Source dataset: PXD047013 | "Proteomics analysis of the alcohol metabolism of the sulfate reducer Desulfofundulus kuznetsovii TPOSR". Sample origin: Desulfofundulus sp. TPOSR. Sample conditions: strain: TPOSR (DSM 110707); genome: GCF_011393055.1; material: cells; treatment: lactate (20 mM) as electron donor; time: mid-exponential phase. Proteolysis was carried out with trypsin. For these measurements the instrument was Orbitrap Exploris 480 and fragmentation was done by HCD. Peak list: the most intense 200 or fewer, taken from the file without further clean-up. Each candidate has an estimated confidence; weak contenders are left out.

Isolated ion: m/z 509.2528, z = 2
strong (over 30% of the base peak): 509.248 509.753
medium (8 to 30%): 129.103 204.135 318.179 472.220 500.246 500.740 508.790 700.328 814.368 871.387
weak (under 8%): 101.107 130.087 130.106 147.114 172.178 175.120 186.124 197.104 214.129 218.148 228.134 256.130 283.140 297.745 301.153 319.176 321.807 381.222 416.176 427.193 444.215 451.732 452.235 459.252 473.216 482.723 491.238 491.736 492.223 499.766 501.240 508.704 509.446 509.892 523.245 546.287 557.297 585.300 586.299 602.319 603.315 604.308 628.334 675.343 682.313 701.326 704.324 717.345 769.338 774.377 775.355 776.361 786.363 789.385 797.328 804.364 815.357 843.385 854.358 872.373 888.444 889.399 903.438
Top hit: GREELDNGK, near certain, 99%
Elemental formula: C40H68N14O17 | Theoretical neutral mass: 1016.4887 Da | Error: +2.3 ppm | Share of listed intensity explained: 44% | Protein: Transcriptional regulator, ArsR family (SAMN02745219_01814, A0A1M6GSE6) | Position in protein: 96-104 | Neutral mass: 1016.491 Da | Order not shown by the fragments: G1-R2
Fragment ions: 101.11 -> K immonium; 129.10 -> y1-H2O; 130.09 -> y1-NH3; 130.11 -> y1-H2O 13C; 147.11 -> y1; 186.12 -> y2-H2O; 197.10 -> b2-NH3; 204.14 -> y2; 214.13 -> b2; 301.15 -> y3-NH3; 318.18 -> y3; 416.18 -> y4-NH3; 427.19 -> b8-H2O^2; 472.22 -> b4; 500.25 -> precursor-H2O^2; 500.74 -> precursor-NH3^2; 501.24 -> precursor-NH3^2 13C; 546.29 -> y5; 585.30 -> b5; 586.30 -> b5 13C; 675.34 -> y6; 682.31 -> b6-H2O; 700.33 -> b6; 701.33 -> b6 13C; 786.36 -> y7-H2O; 797.33 -> b7-NH3; 804.36 -> y7; 814.37 -> b7; 854.36 -> b8-NH3; 871.39 -> b8